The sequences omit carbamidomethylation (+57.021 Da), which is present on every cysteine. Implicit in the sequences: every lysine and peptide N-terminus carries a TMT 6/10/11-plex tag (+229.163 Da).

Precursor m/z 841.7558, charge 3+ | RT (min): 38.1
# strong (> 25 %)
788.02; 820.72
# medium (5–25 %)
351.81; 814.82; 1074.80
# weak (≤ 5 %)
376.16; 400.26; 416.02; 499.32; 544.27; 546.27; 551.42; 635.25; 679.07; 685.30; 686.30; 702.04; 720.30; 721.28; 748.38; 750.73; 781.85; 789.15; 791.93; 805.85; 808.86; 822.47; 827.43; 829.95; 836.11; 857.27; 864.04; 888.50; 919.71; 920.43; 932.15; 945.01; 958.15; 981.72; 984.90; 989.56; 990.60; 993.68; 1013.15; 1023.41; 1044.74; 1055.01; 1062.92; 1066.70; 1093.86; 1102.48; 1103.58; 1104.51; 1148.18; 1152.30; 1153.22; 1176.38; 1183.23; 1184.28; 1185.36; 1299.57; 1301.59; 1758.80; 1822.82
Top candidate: GEQGFM(ox)GNTGPTGAVGDRGP(ox)K
Confidence in the match: more likely than not
Identified fragments:
m/z 351.81: y4++
m/z 376.16: y1
m/z 679.07: y12++
m/z 685.30: y4-NH3
m/z 814.82: y15++
m/z 1066.70: b8
m/z 1074.80: b20++

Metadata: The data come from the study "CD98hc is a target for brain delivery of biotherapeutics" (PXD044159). Organism: Homo sapiens. Protein digestion was performed with trypsin. Spectra were acquired by CID fragmentation; the instrument was Orbitrap Fusion. Low-resolution MS/MS; allow 0.5 m/z on fragment masses.